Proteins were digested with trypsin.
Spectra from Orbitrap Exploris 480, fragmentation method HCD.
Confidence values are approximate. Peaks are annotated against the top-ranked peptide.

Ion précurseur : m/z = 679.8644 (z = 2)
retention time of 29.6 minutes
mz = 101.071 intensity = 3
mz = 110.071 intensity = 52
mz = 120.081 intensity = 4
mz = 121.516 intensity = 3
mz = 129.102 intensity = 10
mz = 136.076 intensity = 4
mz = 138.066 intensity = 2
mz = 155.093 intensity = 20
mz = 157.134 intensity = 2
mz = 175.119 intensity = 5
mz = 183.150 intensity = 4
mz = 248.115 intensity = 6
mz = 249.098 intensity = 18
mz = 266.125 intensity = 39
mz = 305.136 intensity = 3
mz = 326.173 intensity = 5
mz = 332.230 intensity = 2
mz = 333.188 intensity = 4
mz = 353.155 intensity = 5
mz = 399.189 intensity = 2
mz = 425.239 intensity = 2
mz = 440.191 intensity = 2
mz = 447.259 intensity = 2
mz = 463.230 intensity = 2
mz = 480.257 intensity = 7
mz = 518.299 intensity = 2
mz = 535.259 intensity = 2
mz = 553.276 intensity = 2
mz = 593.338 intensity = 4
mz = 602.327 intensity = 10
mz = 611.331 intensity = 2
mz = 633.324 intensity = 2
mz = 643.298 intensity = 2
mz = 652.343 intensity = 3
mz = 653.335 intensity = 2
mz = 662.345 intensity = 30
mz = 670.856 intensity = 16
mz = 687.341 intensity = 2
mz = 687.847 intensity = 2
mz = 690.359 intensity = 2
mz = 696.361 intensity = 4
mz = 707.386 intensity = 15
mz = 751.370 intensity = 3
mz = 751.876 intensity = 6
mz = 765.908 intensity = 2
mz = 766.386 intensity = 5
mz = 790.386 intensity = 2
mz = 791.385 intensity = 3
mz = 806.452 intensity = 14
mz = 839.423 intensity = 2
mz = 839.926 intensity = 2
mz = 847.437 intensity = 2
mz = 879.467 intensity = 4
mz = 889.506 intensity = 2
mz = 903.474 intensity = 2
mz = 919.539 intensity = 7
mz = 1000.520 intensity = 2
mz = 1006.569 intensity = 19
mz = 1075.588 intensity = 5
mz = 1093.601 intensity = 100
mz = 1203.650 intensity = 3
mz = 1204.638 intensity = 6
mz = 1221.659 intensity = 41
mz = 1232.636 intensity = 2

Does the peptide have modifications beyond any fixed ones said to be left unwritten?
None.

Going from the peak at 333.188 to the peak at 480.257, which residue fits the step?
The residue matching the gap of 147.069 is phenylalanine (F), residue mass 147.068.

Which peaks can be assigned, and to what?
Q immonium (101.071) | H immonium (110.071) | F immonium (120.081) | y1 (175.119) | b2-H2O (248.115) | b2-NH3 (249.098) | b2 (266.125) | y3 (333.188) | b3 (353.155) | b4 (440.191) | y4-NH3 (463.230) | y4 (480.257) | b5-H2O (535.259) | b5 (553.276) | y5 (593.338) | y11-H2O 2+ (602.327) | y11 2+ (611.331) | b6 (652.343) | p-H2O 2+ (670.856) | y6-NH3 (690.359) | y6 (707.386) | b7 (766.386) | y7 (806.452) | b8 (879.467) | y8 (919.539) | y9 (1006.569) | y10-H2O (1075.588) | y10 (1093.601) | y11-H2O (1203.650) | y11-NH3 (1204.638) | y11 (1221.659)

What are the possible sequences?
- HQSSLVNIFGTR (near certain, 99%)

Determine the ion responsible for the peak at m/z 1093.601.
What appears at m/z 1093.601 is y10, namely the last 10 residues (SSLVNIFGTR), charge 1+.

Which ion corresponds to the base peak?
The peak at m/z 1093.601 is y10: the last 10 residues (SSLVNIFGTR), charge 1+.

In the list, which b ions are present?
b2, b3, b4, b5, b6, b7 and b8.